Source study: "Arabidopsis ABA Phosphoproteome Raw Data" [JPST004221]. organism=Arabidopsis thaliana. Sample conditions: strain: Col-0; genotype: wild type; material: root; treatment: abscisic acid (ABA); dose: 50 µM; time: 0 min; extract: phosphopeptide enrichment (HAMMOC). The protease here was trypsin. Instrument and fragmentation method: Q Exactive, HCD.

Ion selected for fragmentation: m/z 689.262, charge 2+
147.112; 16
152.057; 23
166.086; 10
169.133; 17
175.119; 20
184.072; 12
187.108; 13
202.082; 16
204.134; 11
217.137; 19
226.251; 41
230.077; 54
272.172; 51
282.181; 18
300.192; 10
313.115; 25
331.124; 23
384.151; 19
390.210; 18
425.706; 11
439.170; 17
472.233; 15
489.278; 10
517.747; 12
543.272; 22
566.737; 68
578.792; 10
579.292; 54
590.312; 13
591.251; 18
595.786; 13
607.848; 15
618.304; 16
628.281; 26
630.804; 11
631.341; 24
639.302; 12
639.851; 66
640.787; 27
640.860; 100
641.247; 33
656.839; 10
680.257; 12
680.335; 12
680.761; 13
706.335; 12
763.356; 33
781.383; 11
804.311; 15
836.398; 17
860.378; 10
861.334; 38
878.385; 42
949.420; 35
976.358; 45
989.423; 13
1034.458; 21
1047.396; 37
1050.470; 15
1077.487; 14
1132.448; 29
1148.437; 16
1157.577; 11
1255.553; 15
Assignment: NDTADGYAMS[Phospho]PR (prob. 0.99)
Mods: phosphorylation on S10; Calculated mass: 1376.5068 Da; Matched intensity: 41%; Bond coverage: 9 of 11; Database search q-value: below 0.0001; Residues whose order the peaks leave open: N1-D2, A8-M9
Fragment matches: 175.119 is y1 | 272.172 is y2 | 439.170 is y3 | 641.247 is y5 | 804.311 is y6 | 861.334 is y7 | 976.358 is y8 | 1047.396 is y9 | 1148.437 is y10 | 230.077 is b2 | 331.124 is b3 | 472.233 is y4-H3PO4 | 543.272 is y5-H3PO4 | 706.335 is y6-H3PO4 | 763.356 is y7-H3PO4 | 878.385 is y8-H3PO4 | 949.420 is y9-H3PO4 | 1050.470 is y10-H3PO4 | 313.115 is b3-H2O | 384.151 is b4-H2O | 202.082 is a2 | 680.257 is precursor-H2O++ | 680.761 is precursor-H2O++ M+1